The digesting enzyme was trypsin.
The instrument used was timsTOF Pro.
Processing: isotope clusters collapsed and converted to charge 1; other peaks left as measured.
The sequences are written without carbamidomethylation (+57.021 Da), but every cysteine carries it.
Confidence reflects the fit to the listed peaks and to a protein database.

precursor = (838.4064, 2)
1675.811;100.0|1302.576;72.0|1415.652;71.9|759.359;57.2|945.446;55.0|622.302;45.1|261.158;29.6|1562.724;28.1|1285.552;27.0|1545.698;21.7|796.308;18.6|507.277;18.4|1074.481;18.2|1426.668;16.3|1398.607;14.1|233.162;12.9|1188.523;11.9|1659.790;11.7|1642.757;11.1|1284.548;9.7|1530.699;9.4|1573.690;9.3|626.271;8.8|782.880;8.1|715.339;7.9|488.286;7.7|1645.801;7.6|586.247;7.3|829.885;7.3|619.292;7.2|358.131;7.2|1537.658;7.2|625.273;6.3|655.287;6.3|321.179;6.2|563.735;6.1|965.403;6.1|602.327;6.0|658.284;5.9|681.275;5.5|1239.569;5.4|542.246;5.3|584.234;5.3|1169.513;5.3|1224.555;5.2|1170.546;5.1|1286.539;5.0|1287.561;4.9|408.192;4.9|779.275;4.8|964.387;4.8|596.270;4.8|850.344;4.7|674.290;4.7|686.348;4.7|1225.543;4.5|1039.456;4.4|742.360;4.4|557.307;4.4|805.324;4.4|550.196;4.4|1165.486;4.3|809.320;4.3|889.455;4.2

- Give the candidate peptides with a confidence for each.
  {"IFINNEWHDSVSSK": "high"}

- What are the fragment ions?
  233.162 (a2), 261.158 (b2), 321.179 (y3), 488.286 (b4), 507.277 (y5), 586.247 (y10-NH3 2+), 602.327 (b5), 622.302 (y6), 759.359 (y7), 829.885 (parent-NH3 2+), 945.446 (y8), 1074.481 (y9), 1188.523 (y10), 1284.548 (y11-H2O), 1285.552 (y11-NH3), 1302.576 (y11), 1398.607 (y12-NH3), 1415.652 (y12), 1545.698 (y13-NH3), 1562.724 (y13), 1675.811 (parent)

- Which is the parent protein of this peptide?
  Aldehyde dehydrogenase, cytosolic 1 (Aldh1a7, O35945), residues 23 to 36.

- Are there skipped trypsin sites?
  It has none.